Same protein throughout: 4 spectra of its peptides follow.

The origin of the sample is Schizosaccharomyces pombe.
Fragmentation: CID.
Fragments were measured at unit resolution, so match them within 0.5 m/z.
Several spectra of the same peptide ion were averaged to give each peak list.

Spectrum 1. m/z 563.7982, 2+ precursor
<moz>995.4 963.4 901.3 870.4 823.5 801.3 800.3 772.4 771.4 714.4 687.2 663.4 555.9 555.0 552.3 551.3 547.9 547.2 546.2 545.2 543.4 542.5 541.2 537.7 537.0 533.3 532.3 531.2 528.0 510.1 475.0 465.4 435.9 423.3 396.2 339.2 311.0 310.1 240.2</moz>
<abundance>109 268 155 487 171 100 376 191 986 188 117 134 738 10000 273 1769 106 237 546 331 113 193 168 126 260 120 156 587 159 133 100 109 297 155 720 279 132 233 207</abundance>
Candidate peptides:
1. QQVGYQIYK	very strong
Assigned peaks: 555.0: p-H2O(2+) | 551.3: y4 | 771.4: y6 | 396.2: b4-NH3 | 870.4: y7 | 800.3: b7-NH3 | 435.9: y7(2+) | 339.2: b3-NH3 | 552.3: y4 M+1 | 963.4: b8-NH3 | 310.1: y2 | 240.2: b2-NH3 | 772.4: y6 M+1 | 801.3: b7-NH3 M+1

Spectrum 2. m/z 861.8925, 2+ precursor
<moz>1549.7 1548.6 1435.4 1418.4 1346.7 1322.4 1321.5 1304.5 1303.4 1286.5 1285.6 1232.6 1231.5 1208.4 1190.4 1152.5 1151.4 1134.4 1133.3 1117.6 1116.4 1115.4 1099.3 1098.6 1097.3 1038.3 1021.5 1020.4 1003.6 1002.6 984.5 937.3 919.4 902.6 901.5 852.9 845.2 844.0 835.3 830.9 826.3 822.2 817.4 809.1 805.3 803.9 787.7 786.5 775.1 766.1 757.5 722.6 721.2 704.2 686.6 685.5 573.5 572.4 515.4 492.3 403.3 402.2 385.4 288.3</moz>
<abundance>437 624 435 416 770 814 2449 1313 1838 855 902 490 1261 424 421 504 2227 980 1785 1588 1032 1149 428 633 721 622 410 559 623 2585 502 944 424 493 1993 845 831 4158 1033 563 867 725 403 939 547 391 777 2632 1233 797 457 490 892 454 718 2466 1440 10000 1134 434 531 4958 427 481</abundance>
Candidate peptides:
1. SSSDDNDTDTLGINLR	very strong
Assigned peaks: 572.4: y5 | 402.2: y3 | 786.5: y7 | 1002.6: y9 | 685.5: y6 | 1321.5: b13 | 1151.4: b11 | 901.5: y8 | 1117.6: y10 | 573.5: y5 M+1 | 1231.5: y11 | 775.1: y14(2+) | 515.4: y4 | 937.3: b9 | 721.2: b7 | 852.9: p-H2O(2+) | 1322.4: b13 M+1 | 1346.7: y12 | 822.2: b8 | 686.6: y6 M+1 | 1003.6: y9 M+1 | 1038.3: b10 | 1020.4: b10-H2O | 805.3: b8-NH3 | 403.3: y3 M+1 | 1152.5: b11 M+1 | 984.5: y9-H2O | 902.6: y8 M+1 | 1232.6: y11 M+1 | 288.3: y2 | 704.2: b7-NH3 | 492.3: b5 | 919.4: b9-H2O | 1208.4: b12 | 1190.4: b12-H2O | 1021.5: b10-H2O M+1

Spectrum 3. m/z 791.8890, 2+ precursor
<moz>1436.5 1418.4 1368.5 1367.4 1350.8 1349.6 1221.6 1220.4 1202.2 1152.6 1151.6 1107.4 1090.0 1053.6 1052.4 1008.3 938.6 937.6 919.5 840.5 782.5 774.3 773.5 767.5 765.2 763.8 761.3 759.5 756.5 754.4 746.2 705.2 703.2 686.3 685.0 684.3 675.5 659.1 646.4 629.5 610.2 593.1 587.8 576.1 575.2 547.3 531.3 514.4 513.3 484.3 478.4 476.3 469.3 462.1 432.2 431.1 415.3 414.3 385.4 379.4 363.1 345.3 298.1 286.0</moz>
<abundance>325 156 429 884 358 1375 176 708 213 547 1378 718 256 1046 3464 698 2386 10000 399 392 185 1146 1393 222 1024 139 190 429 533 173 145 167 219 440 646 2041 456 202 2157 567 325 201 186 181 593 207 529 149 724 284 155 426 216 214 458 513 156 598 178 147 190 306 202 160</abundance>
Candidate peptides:
1. SQSEVDPHQVLESK	very strong
Assigned peaks: 937.6: y8 | 1052.4: y9 | 938.6: y8 M+1 | 646.4: b6 | 684.3: y12(2+) | 1151.6: y10 | 1349.6: b12 | 1053.6: y9 M+1 | 1367.4: y12 | 513.3: b5-H2O | 1107.4: b10 | 1220.4: b11 | 1008.3: b9 | 575.2: y5 | 1152.6: y10 M+1 | 531.3: b5 | 686.3: y6-NH3 | 1368.5: y12 M+1 | 476.3: y4 | 919.5: y8-H2O | 840.5: y7 | 1436.5: b13 | 703.2: y6 | 469.3: y8(2+) | 363.1: y3 | 576.1: y5 M+1 | 1221.6: b11 M+1 | 514.4: b5-H2O M+1

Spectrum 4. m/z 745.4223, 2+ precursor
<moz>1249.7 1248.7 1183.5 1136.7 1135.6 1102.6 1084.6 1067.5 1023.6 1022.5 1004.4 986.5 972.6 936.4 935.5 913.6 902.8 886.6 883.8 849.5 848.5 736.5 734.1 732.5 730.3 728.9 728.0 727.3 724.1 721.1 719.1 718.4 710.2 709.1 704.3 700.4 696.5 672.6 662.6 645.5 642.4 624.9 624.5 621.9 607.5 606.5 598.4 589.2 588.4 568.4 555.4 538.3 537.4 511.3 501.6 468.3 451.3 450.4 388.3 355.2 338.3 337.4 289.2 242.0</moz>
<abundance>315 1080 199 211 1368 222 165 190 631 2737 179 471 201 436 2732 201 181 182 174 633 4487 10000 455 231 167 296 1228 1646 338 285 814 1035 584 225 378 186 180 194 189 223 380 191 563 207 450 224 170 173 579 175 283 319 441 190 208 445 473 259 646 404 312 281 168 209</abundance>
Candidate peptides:
1. QIILSSPYSIVNR	very strong
Assigned peaks: 736.5: p-H2O(2+) | 848.5: y7 | 1022.5: y9 | 935.5: y8 | 1135.6: y10 | 1248.7: y11 | 388.3: y3 | 849.5: y7 M+1 | 1023.6: y9 M+1 | 588.4: y5 | 624.5: b6-H2O | 451.3: b4-NH3 | 468.3: b4 | 537.4: b5-H2O | 936.4: y8 M+1 | 355.2: b3 | 642.4: b6 | 1249.7: y11 M+1 | 338.3: b3-NH3 | 555.4: b5 | 450.4: b4-H2O | 1102.6: b10 | 1136.7: y10 M+1 | 972.6: b9-NH3 | 289.2: y2 | 1084.6: b10-H2O

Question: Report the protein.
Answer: Intermembrane lipid transfer protein vps1302 (vps1302, O42926).